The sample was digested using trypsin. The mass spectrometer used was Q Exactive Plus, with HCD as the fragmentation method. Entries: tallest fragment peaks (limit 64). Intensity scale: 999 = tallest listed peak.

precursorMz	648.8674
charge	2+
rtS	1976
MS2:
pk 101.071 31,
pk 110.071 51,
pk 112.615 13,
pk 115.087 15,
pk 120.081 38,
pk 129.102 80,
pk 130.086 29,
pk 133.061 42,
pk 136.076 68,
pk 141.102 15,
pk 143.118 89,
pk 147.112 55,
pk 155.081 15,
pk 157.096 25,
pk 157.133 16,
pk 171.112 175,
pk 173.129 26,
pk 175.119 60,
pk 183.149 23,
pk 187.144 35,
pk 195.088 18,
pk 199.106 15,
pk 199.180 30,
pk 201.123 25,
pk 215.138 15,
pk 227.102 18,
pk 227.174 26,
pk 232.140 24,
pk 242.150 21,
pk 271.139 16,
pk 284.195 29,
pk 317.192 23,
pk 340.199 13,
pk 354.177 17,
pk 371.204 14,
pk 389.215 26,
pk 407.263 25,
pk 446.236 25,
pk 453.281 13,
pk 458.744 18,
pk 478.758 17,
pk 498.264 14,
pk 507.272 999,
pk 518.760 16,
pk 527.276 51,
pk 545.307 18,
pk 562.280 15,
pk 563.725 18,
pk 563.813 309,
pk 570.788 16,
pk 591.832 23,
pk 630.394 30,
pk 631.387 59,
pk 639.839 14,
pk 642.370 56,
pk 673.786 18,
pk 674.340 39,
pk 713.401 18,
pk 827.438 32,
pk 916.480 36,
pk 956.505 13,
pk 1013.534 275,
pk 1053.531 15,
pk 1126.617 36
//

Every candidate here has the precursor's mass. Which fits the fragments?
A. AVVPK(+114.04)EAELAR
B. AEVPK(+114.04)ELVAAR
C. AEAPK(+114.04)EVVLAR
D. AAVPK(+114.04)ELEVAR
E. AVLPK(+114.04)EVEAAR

Option E.

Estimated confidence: 0.99
Assignments: 143.12 a2+, 171.11 b2+, 175.12 y1+, 284.20 b3+, 317.19 y3+, 340.20 internal PK(+114.04), 446.24 y4+, 453.28 internal LPK(+114.04), 458.74 y7++, 498.26 y8-H2O++, 507.27 y8++, 545.31 y5+, 563.81 y9++, 674.34 y6+, 916.48 y7+, 1013.53 y8+, 1126.62 y9+